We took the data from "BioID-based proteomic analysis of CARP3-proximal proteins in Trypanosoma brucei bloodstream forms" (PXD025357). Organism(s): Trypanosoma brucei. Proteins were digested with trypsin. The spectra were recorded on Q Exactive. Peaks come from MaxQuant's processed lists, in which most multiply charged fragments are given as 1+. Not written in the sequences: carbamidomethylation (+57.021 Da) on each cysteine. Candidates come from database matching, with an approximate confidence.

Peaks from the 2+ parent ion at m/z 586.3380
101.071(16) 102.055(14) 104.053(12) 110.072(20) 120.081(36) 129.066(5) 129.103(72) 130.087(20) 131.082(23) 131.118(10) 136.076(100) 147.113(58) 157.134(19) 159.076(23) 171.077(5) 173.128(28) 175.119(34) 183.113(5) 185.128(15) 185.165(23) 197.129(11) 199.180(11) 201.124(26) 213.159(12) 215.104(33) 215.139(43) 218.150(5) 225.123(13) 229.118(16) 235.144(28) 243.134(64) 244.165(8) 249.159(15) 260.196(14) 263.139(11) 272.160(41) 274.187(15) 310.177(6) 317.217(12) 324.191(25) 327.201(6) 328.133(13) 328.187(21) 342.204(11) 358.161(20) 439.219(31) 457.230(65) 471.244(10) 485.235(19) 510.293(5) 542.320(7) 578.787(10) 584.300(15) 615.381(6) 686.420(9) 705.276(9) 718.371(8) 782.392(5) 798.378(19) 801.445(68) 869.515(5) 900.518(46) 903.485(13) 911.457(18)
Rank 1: SAIVDAAQVVAK, probability 99%
Elemental formula: C51H90N14O17
Calculated monoisotopic mass: 1170.6608 Da
Intensity explained: 33%
Backbone bonds with an ion: 8 of 11
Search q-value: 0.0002
Protein: Arginine N-methyltransferase, putative (Tb10.70.3860, Q38BP3)
Residues whose order the peaks leave open: S1-A2, A7-V9
Assigned peaks: 101.071 Imm-Q; 129.103 y(1)-H2O; 130.087 y(1)-NH3; 131.082 a(2); 147.113 y(1); 159.076 b(2); 201.124 y(2)-NH3; 218.150 y(2); 244.165 a(3); 272.160 b(3); 317.217 y(3); 327.201 int(QVV); 328.187 int(IVD); 615.381 y(6); 686.420 y(7); 801.445 y(8); 900.518 y(9)